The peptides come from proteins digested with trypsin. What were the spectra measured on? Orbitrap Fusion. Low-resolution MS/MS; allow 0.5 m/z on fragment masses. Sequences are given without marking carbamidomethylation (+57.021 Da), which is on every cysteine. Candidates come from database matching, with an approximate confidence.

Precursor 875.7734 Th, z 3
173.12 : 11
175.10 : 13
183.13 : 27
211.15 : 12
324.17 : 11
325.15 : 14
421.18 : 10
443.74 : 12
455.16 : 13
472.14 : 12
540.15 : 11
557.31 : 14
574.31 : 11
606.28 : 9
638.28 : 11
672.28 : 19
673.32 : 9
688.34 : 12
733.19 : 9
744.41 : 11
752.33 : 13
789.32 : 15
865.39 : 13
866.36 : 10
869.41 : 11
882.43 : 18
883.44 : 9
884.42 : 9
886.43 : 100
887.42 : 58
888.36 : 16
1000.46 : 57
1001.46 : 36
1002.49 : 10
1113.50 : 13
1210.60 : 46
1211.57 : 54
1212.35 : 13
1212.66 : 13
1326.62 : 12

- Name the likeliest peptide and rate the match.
  TVNNQDPIIASFDPINPTNNWVR (confident)

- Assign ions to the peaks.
  a2 173.12, y1 175.10, b2-H2O 183.13, y7++ 443.74, b5-NH3 540.15, y4 574.31, y10++ 606.28, b6 672.28, b6 iso1 673.32, y5 688.34, b7-NH3 752.33, y6 789.32, b8-NH3 865.39, y7-NH3 869.41, b8 882.43, b8 iso1 883.44, y7 886.43, y7 iso1 887.42, y8 1000.46, y8 iso1 1001.46, y9 1113.50, y10 1210.60